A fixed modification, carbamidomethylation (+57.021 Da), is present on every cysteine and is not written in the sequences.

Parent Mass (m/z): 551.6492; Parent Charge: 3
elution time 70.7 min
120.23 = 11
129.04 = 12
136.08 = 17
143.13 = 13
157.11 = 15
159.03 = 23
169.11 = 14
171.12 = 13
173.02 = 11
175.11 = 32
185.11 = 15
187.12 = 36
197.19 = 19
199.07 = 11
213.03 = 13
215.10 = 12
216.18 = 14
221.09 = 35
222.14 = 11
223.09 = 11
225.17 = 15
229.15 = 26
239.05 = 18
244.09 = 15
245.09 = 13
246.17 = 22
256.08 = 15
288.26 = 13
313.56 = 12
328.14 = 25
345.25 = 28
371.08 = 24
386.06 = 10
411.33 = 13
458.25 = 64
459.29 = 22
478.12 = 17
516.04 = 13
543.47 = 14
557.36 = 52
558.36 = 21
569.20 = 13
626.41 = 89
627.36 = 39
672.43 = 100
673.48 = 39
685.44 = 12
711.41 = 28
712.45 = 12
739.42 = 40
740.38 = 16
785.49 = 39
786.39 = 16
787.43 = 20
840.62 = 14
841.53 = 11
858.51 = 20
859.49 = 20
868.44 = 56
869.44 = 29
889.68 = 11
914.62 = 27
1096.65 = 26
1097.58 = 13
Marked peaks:
- 129.04: a1 or b2(2+)
- 157.11: y1-18
- 175.11: y1
- 221.09: b4(2+)
- 229.15: y2-17
- 246.17: y2
- 345.25: y3
- 458.25: y4
- 459.29: y4 isotope
- 557.36: y5
- 558.36: y5 isotope
- 626.41: b6
- 627.36: b6 isotope
- 672.43: y6
- 673.48: y6 isotope
- 739.42: b7
- 740.38: b7 isotope
- 785.49: y7
- 786.39: y7 isotope
- 868.44: b8
- 869.44: b8 isotope
- 914.62: y8
- 1096.65: b10
- 1097.58: b10 isotope
Matches:
  RVPSEGLELDVLVAR, 0.99
Theoretical neutral mass: 1651.9257 Da; Error: +0.0 ppm; Bonds covered: 10 of 14; Organism: Mycolicibacterium smegmatis; Residues whose order the peaks leave open: R1-S4, E5-G6

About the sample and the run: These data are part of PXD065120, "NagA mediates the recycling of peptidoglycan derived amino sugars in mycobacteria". The sample is from Mycolicibacterium smegmatis. The sample: material: whole cells; medium: Middlebrook 7H9; time: mid-exponential phase (OD600 0.8); genotype: nagA deletion mutant. Digested with trypsin. Acquisition instrument: Orbitrap Fusion. Fragment m/z values are accurate only to about 0.5.